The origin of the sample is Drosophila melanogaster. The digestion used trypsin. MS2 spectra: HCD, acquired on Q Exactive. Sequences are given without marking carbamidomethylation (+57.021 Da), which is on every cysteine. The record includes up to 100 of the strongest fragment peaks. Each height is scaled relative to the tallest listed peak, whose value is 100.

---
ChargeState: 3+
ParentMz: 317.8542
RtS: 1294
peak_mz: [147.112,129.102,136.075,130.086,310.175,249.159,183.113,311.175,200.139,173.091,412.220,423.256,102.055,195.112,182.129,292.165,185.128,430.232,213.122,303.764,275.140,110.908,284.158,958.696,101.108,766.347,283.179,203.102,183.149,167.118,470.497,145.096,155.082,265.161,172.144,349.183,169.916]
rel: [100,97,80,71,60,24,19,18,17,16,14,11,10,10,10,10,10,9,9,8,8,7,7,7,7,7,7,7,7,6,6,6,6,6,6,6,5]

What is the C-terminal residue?
Lysine (K).

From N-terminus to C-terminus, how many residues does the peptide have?
A total of 8 residues.

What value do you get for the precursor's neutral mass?
Computed: 950.541 Da. Method: (m/z − 1.00728) × 3.

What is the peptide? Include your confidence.
1. KATEVIYK	0.99

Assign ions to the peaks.
a1	101.108
E immonium	102.055
y1-18	129.102
y1-17	130.086
Y immonium	136.075
int AT-28	145.096
y1	147.112
int AT-18	155.082
a2	172.144
int AT	173.091
b2-18	182.129
b2-17	183.113
b2	200.139
b3-18	283.179
b3-17	284.158
y2-18	292.165
y2	310.175
b4-18	412.220
y3	423.256
b4	430.232

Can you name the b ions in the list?
b2 and b4.

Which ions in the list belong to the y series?
y1, y2 and y3.